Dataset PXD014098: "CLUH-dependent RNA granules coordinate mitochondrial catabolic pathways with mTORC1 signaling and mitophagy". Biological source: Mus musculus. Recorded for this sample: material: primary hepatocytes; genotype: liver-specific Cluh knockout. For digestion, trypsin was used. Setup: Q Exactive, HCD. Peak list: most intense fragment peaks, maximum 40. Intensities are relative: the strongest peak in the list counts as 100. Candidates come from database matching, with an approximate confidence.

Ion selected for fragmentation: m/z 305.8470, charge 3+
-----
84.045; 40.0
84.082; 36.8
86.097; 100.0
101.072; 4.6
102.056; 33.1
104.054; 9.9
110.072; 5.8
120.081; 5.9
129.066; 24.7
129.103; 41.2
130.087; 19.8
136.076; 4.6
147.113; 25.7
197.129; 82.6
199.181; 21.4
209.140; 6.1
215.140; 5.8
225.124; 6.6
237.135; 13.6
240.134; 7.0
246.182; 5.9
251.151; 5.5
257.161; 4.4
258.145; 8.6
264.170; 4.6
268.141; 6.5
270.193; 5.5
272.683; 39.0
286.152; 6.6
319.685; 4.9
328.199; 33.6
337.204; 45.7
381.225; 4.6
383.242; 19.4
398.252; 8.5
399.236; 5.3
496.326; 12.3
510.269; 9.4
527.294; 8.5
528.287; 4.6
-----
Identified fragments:
m/z 147.113: y1 +K
m/z 272.683: y4^2 +RLQ
m/z 337.204: y5^2 +E
m/z 528.287: b4
m/z 129.103: y1-H2O
m/z 130.087: y1-NH3
m/z 257.161: y2-H2O
m/z 258.145: y2-NH3
m/z 264.170: y4-NH3^2
m/z 328.199: y5-H2O^2
m/z 225.124: b2-H2O
m/z 510.269: b4-H2O
m/z 102.056: a1
m/z 215.140: a2
m/z 268.141: internal ER-H2O
m/z 270.193: internal RL
m/z 286.152: internal ER
m/z 381.225: internal IER-H2O
m/z 398.252: internal RLQ
m/z 399.236: internal IER
m/z 527.294: internal ERLQ
m/z 84.045: E-H2O immonium
m/z 84.082: K-NH3 immonium
m/z 86.097: L/I immonium
m/z 101.072: Q immonium
Top candidate: EIERLQK
Estimated confidence: strong
Other possibilities: ELERLQK - very weak
Molecular formula: C39H70N12O13
Calculated mass: 914.5185 Da
Precursor error: +0.7 ppm
Bonds covered: 4 of 6
Neutral mass: 914.519 Da
Order taken from the database: E1-I2, L5-Q6